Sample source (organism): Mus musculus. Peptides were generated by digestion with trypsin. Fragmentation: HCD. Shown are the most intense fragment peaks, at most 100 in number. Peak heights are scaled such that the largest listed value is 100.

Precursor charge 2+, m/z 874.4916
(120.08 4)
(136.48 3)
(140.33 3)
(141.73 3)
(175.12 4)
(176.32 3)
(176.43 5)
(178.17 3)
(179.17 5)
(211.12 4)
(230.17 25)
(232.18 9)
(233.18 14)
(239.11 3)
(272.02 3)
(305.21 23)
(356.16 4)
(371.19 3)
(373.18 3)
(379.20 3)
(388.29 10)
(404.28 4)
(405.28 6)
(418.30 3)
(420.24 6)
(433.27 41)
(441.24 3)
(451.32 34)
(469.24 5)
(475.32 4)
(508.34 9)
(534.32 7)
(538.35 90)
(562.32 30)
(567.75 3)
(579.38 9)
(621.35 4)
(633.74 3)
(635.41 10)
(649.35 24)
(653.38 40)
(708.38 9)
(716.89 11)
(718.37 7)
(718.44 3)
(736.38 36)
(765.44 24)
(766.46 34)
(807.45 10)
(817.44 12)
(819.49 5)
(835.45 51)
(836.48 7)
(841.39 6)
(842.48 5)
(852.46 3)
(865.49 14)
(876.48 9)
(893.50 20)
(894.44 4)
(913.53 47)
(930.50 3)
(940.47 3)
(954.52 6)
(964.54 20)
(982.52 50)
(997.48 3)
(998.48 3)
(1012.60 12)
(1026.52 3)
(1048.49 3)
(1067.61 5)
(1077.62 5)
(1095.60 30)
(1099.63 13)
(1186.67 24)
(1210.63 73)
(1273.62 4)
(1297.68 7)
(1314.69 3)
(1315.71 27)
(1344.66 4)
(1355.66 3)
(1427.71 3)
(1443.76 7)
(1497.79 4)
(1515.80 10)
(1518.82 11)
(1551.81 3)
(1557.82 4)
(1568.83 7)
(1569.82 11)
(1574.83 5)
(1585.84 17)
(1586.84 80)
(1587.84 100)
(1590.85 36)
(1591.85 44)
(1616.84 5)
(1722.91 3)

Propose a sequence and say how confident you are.
1. (tmtpro)-QESSVFLDSK(tmtpro) - 99%

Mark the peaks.
538.35 -> y(2), 1210.63 -> b(8), 835.45 -> b(5), 982.52 -> b(6), 913.53 -> y(5), 433.27 -> b(1), 653.38 -> y(3), 736.38 -> b(4), 451.32 -> y(1), 766.46 -> y(4), 562.32 -> b(2), 1095.60 -> b(7), 1315.71 -> y(9), 1186.67 -> y(8), 649.35 -> b(3), 305.21 -> whole tag, 865.49 -> prec-H2O++, 1099.63 -> y(7), 1012.60 -> y(6), 817.44 -> b(5)-H2O, 807.45 -> a(5), 708.38 -> a(4), 534.32 -> a(2), 718.37 -> b(4)-H2O, 405.28 -> a(1), 954.52 -> a(6), 1067.61 -> a(7), 120.08 -> immonium F, 621.35 -> a(3)